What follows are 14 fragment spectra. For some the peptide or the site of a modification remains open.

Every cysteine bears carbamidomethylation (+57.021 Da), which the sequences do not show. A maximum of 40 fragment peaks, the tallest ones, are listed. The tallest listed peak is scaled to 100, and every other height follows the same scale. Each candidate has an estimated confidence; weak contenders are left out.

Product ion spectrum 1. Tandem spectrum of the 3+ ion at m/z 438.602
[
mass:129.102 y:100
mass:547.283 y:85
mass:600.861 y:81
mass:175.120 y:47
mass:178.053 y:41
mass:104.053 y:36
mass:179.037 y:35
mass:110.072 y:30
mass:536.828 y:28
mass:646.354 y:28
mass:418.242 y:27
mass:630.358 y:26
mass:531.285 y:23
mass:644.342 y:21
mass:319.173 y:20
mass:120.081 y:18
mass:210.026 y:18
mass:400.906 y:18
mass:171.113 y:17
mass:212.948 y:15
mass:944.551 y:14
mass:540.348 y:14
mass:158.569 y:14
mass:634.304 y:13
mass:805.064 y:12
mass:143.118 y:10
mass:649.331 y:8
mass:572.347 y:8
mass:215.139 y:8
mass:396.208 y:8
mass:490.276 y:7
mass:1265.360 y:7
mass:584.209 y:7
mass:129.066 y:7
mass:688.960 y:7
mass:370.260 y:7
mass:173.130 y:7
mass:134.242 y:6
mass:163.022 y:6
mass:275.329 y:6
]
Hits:
  LGAKGIKVEVSGR (prob. 0.99)
Fragment matches: y5 at 547.28; y12++ at 600.86; y1 at 175.12; y10++ at 536.83; y6 at 646.35; y4 at 418.24; y3 at 319.17; y12+++ at 400.91; b2 at 171.11; y9 at 944.55; b6 at 540.35; a2 at 143.12; y11++ at 572.35; int(GA) at 129.07

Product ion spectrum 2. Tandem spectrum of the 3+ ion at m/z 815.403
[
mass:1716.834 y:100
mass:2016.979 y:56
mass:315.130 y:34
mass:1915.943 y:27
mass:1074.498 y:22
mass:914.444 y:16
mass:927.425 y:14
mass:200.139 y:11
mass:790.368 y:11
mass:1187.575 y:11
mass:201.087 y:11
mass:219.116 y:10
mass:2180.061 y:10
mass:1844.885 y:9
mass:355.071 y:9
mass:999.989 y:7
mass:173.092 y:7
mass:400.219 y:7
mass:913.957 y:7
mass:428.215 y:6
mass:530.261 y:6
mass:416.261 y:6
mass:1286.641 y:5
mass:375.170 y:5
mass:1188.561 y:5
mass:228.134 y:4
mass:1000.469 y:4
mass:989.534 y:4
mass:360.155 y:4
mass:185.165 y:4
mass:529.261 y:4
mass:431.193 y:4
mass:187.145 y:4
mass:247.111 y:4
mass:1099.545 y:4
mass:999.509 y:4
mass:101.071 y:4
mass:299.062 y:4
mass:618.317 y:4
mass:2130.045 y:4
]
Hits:
  AENITAQPFDAVIFHGDSDQLR (prob. 0.99)
Fragment matches: y15 at 1716.83; y18 at 2016.98; b3 at 315.13; y17 at 1915.94; y9 at 1074.50; y16-NH3++ at 914.44; y8 at 927.43; int(NI-CO) at 200.14; y7 at 790.37; y10 at 1187.58; b2 at 201.09; y16 at 1844.89; y18-H2O++ at 999.99; a2 at 173.09; a4 at 400.22; b4 at 428.22; int(PFDAV) at 530.26; y3 at 416.26; y11 at 1286.64; int(NI) at 228.13; y18-NH3++ at 1000.47; int(PFD) at 360.16; b5 at 529.26; int(PFDA) at 431.19; Imm-Q at 101.07; y5 at 618.32; y19 at 2130.05

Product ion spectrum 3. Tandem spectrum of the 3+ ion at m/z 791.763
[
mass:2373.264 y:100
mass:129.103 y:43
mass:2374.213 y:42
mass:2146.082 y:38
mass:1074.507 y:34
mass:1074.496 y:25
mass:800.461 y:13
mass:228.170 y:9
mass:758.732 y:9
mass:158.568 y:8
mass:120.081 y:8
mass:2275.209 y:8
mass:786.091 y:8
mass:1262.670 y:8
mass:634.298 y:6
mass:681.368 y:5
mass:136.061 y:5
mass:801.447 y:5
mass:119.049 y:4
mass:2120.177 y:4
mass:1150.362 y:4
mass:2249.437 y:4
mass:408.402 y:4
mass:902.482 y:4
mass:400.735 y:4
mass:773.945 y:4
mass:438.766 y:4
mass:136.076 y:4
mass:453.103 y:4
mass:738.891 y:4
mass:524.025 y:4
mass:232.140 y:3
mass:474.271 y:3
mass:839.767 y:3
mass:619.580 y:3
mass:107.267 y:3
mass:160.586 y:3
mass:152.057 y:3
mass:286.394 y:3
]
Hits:
  VKDDLQELAVVESFPTKIEGR (prob. 0.90)
Fragment matches: precursor at 2373.26; y19 at 2146.08; y7 at 800.46; b2 at 228.17; y20+++ at 758.73; Imm-F at 120.08; precursor-NH3+++ at 786.09; y11 at 1262.67; y12++ at 681.37; y7++ at 400.74; y2 at 232.14; y4 at 474.27

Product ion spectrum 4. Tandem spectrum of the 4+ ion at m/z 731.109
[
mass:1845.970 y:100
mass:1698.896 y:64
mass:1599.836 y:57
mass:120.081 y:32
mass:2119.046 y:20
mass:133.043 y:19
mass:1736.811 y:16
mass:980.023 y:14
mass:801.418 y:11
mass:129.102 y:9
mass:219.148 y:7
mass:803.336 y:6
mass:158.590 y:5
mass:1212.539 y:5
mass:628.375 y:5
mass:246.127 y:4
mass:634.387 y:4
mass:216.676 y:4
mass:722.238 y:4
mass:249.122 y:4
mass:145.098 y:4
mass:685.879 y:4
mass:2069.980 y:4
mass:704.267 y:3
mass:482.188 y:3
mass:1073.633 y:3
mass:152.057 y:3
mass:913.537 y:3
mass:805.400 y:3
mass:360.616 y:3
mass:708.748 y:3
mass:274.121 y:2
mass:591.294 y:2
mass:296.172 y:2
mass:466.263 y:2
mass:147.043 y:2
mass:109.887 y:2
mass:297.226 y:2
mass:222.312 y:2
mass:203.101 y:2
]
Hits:
  TANGCEAVCIFVNDDGSRPVLEELKK (prob. 0.90)
Fragment matches: y16 at 1845.97; y15 at 1698.90; y14 at 1599.84; Imm-F at 120.08; y18 at 2119.05; Imm-C(cam) at 133.04; y17++ at 980.02; y1-H2O at 129.10; b8 at 803.34; y11++ at 628.38; int(CI-CO) at 246.13; a2 at 145.10; y12++ at 685.88; b7 at 704.27; int(CI) at 274.12

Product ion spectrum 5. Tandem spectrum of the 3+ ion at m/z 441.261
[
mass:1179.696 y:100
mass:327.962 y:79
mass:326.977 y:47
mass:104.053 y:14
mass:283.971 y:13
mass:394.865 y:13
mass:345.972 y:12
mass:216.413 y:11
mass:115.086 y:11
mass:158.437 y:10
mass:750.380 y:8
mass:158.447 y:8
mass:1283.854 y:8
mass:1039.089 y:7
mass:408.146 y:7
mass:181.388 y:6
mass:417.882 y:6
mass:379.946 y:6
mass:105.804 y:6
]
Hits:
  AAPVRPKGDGVVR (prob. 0.60)
Fragment matches: y11 at 1179.70; a2 at 115.09

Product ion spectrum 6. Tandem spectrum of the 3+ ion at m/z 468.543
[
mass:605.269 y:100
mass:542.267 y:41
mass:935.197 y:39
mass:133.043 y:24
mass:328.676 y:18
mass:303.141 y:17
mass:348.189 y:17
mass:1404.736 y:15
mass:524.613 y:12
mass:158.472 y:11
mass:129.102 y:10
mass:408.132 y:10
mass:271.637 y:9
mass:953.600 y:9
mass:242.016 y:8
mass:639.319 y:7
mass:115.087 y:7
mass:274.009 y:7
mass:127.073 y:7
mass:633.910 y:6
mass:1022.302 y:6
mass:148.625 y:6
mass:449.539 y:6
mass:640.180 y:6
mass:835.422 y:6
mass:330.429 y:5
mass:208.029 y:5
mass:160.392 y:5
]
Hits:
  VGRNDPCPCGSGK (prob. 0.90)
Fragment matches: y6 at 605.27; b5 at 542.27; Imm-C(cam) at 133.04; y6++ at 303.14; y4 at 348.19; a2 at 129.10; b5++ at 271.64; b6 at 639.32

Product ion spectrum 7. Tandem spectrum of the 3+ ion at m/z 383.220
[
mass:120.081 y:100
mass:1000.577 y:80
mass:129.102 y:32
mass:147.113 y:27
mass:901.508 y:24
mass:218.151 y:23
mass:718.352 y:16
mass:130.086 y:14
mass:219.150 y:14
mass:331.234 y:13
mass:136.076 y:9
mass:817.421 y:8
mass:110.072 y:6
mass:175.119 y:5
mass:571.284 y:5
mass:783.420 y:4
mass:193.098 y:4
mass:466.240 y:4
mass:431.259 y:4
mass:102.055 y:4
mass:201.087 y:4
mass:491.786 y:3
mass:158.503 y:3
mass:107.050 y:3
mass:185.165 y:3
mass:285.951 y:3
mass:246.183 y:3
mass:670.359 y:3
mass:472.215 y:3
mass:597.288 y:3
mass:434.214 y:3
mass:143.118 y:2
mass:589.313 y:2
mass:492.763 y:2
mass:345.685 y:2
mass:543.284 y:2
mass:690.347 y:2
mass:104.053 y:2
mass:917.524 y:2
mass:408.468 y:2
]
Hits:
  FVREGEVLAK (prob. 0.99)
Fragment matches: Imm-F at 120.08; y9 at 1000.58; y1-H2O at 129.10; y1 at 147.11; y8 at 901.51; y2 at 218.15; b6 at 718.35; y1-NH3 at 130.09; a2 at 219.15; y3 at 331.23; b7 at 817.42; Imm-E at 102.06; y9-H2O++ at 491.79; int(REGE) at 472.22; b5 at 589.31; b9-NH3++ at 492.76

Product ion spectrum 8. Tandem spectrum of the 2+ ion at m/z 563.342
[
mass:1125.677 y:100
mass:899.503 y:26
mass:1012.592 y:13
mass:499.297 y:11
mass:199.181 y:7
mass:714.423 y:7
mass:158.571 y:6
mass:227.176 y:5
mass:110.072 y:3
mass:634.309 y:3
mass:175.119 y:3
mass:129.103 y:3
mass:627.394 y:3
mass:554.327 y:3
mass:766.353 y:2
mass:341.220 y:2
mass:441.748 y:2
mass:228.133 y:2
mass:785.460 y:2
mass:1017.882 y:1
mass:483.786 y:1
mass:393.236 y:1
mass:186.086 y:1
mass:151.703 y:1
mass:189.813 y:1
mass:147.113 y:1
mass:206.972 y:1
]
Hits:
  ILNASKGPAVR (prob. 0.99)
Fragment matches: precursor at 1125.68; y9 at 899.50; y10 at 1012.59; b5 at 499.30; a2 at 199.18; y7 at 714.42; b2 at 227.18; y1 at 175.12; b6 at 627.39; precursor-H2O++ at 554.33; b3 at 341.22; y9-NH3++ at 441.75; y8 at 785.46; y8++ at 393.24

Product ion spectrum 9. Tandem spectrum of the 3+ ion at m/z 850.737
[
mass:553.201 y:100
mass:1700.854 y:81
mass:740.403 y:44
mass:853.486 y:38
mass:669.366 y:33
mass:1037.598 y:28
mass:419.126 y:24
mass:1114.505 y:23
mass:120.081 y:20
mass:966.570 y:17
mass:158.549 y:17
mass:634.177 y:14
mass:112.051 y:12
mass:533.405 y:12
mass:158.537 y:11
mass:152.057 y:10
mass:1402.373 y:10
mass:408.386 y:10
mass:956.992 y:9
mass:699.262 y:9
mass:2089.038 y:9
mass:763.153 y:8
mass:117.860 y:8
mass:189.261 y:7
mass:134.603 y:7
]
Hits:
  ATFGNM(+15.99)GMNDEETVALIAGGHTLGK (prob. 0.50)
  ATFGNMGM(+15.99)NDEETVALIAGGHTLGK (prob. 0.40)
These differ only in where the modification sits.
Fragment matches, taking the likeliest candidate: y8 at 740.40; y9 at 853.49; y7 at 669.37; y11 at 1037.60; Imm-F at 120.08; y10 at 966.57

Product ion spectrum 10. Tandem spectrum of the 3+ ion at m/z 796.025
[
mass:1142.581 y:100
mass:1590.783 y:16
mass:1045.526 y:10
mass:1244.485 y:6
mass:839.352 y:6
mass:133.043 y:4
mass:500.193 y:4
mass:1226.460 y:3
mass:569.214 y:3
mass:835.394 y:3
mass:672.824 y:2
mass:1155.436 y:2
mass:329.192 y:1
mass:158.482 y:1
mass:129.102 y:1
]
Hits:
  CPHAMEICSSAPPLEEFTPGR (prob. 0.90)
Fragment matches: y10 at 1142.58; y9 at 1045.53; b11 at 1244.49; b7 at 839.35; a1 at 133.04; b8++ at 500.19; b11-H2O at 1226.46; y7 at 835.39; b10-H2O at 1155.44; y3 at 329.19

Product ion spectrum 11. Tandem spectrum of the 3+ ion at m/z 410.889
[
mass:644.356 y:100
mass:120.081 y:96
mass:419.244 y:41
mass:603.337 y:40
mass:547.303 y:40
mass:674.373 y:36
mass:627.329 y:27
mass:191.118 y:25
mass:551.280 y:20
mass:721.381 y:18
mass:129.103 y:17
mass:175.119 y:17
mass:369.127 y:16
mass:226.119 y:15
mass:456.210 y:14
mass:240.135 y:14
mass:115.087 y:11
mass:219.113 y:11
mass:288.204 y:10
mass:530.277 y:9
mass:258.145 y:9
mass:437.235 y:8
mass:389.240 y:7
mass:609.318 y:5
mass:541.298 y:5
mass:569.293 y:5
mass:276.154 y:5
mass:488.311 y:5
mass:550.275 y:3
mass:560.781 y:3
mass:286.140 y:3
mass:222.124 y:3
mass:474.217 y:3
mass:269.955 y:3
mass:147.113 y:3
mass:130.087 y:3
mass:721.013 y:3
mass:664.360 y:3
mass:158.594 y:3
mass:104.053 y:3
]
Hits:
  EKESLPQMLR (prob. 0.99)
Fragment matches: y5 at 644.36; y3 at 419.24; y4 at 547.30; y5-NH3 at 627.33; y1 at 175.12; int(PQ) at 226.12; b4-H2O at 456.21; b2-H2O at 240.14; y2 at 288.20; y4-NH3 at 530.28; b2 at 258.15; b5-H2O at 569.29; b4 at 474.22; Imm-M at 104.05

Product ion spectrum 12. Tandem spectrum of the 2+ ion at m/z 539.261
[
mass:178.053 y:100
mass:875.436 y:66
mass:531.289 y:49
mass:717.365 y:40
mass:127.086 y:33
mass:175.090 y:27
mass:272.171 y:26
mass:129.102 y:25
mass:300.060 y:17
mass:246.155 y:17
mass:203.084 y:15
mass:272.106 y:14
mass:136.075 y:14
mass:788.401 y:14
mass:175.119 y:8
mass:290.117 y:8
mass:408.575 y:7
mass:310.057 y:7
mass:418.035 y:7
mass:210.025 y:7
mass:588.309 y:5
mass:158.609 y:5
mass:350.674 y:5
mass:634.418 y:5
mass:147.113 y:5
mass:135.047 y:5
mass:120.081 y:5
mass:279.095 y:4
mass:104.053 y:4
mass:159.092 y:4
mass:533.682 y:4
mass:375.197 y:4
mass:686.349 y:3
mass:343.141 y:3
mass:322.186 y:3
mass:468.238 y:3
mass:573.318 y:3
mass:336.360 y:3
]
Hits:
  AMSAWGVEAR (prob. 0.99)
Fragment matches: y8 at 875.44; y5 at 531.29; y6 at 717.37; a2 at 175.09; y2 at 246.16; b2 at 203.08; b3-H2O at 272.11; y7 at 788.40; y1 at 175.12; b3 at 290.12; y6-NH3++ at 350.67; Imm-M at 104.05; Imm-W at 159.09; y3 at 375.20; b4-H2O at 343.14

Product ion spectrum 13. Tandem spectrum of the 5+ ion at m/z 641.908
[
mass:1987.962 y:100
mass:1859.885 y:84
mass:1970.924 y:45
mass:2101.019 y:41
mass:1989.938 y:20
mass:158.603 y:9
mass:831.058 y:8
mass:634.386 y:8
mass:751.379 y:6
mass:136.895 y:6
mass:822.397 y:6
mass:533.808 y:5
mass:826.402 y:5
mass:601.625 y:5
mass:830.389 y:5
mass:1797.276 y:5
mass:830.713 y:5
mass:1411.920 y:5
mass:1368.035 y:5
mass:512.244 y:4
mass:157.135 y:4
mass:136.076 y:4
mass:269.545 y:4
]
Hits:
  GLTNM(+15.99)ALDDSALQGFFGVDRSDRDPQHAR (prob. 0.60)
Fragment matches: y17 at 1987.96; y16 at 1859.89; y17-NH3 at 1970.92; y18 at 2101.02; y15+++ at 601.63; y22+++ at 830.39

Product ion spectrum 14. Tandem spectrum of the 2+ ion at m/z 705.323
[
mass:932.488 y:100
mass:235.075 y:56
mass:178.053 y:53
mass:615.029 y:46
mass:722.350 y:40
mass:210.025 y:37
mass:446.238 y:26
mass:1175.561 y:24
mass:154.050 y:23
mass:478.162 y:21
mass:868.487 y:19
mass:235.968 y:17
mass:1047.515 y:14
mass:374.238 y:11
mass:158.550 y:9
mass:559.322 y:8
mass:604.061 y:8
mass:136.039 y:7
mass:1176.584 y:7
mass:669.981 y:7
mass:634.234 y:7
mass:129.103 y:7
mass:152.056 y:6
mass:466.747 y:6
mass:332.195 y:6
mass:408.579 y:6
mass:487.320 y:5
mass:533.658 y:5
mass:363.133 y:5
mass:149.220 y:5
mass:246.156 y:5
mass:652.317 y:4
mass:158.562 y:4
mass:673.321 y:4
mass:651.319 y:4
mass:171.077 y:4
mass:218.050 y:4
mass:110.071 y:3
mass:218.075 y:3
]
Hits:
  SM(+15.99)QDPIADM(+15.99)LTR (prob. 0.90)
Fragment matches: y8 at 932.49; b2 at 235.08; y6 at 722.35; y10 at 1175.56; b4 at 478.16; y8-CH4SO at 868.49; y9 at 1047.52; y8++ at 466.75; b3 at 363.13; precursor-CH4SO++ at 673.32; y5 at 651.32; b2-CH4SO at 171.08

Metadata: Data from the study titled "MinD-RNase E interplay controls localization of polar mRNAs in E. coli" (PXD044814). The biological source of the sample is Escherichia coli. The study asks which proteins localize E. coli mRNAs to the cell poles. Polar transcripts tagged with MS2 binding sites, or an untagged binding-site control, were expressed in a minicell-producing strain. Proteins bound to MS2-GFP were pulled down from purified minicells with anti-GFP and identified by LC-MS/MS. Minicells purified and lysed; anti-GFP pull-down of MS2-GFP-bound mRNA-protein complexes; on-bead trypsin digestion, C18 stage tips; nano-UPLC (Easy-nLC1000) 240-min gradient on Q Exactive Plus, HCD; MaxQuant/Perseus analysis. Digest: trypsin. These spectra were measured on Q Exactive Plus. Peaks come from MaxQuant's processed lists, in which most multiply charged fragments are given as 1+.